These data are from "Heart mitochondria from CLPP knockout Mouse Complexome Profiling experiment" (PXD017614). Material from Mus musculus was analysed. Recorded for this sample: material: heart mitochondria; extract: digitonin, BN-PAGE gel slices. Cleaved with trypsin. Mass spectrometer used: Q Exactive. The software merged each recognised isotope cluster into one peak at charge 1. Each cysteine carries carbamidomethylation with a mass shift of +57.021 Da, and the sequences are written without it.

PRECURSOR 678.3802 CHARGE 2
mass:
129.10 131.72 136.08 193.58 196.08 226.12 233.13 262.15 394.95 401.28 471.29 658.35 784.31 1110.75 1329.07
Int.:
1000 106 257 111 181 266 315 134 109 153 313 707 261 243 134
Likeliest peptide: KGATLEPEELLR, probability 60%
Measured neutral mass: 1354.746 Da
Ion assignments:
b5 471.29
y3 401.28